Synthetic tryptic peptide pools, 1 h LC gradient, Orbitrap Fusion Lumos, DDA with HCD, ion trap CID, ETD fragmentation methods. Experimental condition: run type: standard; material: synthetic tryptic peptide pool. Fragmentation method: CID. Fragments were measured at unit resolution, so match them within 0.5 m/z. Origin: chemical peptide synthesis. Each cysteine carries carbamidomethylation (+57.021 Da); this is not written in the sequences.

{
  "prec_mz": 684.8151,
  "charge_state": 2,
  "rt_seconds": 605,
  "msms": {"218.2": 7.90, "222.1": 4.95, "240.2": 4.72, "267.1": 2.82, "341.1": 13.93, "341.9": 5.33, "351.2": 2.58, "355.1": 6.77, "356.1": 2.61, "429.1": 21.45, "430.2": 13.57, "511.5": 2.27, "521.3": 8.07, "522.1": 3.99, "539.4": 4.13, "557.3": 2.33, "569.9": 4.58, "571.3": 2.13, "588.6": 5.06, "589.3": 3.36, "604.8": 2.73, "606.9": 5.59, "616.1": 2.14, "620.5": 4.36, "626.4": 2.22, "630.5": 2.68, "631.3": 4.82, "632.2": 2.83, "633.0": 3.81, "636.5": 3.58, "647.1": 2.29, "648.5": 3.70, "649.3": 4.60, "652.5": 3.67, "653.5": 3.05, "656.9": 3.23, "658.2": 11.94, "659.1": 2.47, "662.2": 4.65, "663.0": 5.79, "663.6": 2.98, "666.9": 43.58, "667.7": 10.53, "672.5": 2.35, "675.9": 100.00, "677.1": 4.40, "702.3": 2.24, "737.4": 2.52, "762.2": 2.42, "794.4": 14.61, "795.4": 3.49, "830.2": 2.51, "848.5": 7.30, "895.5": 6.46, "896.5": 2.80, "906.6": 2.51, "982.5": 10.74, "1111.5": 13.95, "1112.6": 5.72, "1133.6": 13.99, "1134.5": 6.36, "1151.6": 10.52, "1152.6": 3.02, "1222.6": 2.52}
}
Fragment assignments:
  218.2 y2
  521.3 y5
  737.4 y7
  794.4 y8
  895.5 y9
  982.5 y10
  1111.5 y11
  848.5 b8
  1151.6 b11
  240.2 b2-H2O
  557.3 b5-H2O
  1133.6 b11-H2O
  675.9 precursor-H2O^2+
  795.4 y8 iso1
  896.5 y9 iso1
  1112.6 y11 iso1
  1152.6 b11 iso1
Candidate: EKESTGTDTSDAK - 99%
Elemental formula: C53H89N15O27
Cleavages seen: 7 of 12
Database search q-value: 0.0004
Measured neutral mass: 1367.616 Da